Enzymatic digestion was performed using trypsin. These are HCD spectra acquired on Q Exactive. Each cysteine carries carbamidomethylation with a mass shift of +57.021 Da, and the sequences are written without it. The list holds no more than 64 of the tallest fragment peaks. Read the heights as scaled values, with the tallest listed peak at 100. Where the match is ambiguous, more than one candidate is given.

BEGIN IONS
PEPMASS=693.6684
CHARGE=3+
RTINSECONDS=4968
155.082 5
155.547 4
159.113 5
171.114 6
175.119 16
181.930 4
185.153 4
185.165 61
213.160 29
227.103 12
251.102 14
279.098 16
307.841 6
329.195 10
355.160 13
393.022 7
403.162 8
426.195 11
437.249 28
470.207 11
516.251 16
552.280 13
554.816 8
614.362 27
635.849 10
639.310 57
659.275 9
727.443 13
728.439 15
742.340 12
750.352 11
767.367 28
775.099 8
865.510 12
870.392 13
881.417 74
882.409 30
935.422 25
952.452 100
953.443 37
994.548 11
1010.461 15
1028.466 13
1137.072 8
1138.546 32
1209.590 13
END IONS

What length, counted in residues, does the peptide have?
The peptide is 19 residues long.

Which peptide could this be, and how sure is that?
LVGMDPEQASVANQSDYVR
Certainty: confident

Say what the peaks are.
175.119 -> y1, 437.249 -> y3, 552.280 -> y4, 639.310 -> y5, 767.367 -> y6, 881.417 -> y7, 952.452 -> y8, 1138.546 -> y10, 1209.590 -> y11, 213.160 -> b2, 516.251 -> b5, 742.340 -> b7, 870.392 -> b8, 1028.466 -> b10, 750.352 -> y6-NH3, 935.422 -> y8-NH3, 1010.461 -> b10-H2O, 185.165 -> a2, 171.114 -> VA internal, 227.103 -> PE internal, 251.102 -> DY-CO internal, 279.098 -> DY internal, 355.160 -> PEQ internal, 403.162 -> VGMD internal, 426.195 -> PEQA internal

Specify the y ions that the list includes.
y1, y3, y4, y5, y6, y7, y8, y10 and y11.

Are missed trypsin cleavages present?
None.

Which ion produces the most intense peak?
The m/z 952.452 peak is y8, meaning the last 8 residues (ANQSDYVR), charge 1+.